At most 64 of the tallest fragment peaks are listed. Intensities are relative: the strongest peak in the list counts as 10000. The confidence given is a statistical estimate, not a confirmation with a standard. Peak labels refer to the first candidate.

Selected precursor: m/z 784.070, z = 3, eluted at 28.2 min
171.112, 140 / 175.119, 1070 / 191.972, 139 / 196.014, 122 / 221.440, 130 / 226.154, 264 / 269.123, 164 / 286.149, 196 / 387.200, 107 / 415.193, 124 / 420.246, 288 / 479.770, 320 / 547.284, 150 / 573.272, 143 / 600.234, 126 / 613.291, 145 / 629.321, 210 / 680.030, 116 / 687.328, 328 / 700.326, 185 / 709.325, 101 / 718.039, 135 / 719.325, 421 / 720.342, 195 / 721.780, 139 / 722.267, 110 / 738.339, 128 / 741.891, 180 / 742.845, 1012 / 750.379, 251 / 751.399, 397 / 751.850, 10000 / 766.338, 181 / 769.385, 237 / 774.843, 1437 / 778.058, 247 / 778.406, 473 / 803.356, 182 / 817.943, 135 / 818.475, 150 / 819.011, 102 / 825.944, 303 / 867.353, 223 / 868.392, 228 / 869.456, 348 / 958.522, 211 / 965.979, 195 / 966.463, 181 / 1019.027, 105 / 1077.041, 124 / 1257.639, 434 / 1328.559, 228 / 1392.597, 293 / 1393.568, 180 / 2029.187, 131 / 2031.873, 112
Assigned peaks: y4 at 420.246, y9 at 958.522, y9++ at 479.770, y12 +PSD at 1257.639, y12++ at 629.321, y14++ +PK at 741.891, y16++ +PA at 825.944, y17++ +S at 869.456, y20++ +GNK at 1019.027, y21+++ +D at 718.039, b6 at 613.291, b7 +S at 700.326, b11++ at 547.284, b19++ at 965.979, a2 at 171.112, p-H2O+++ at 778.058, p-NH3+++ at 778.406
ID: TPDGNKSPAPKPSDLRPGDVSSK 0.90
Modifications: none
Formula: C99H164N30O36
Calculated mass: 2349.1925 Da
Intensity explained: 17%
Bonds covered: 8 of 22
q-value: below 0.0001
From protein: Caldesmon (CALD1, Q05682)
Residues: 753-775

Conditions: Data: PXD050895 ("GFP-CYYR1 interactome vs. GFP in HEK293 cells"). The sample originates from Homo sapiens. Proteins were digested with trypsin. MS instrument: Q Exactive HF-X | fragmentation: HCD.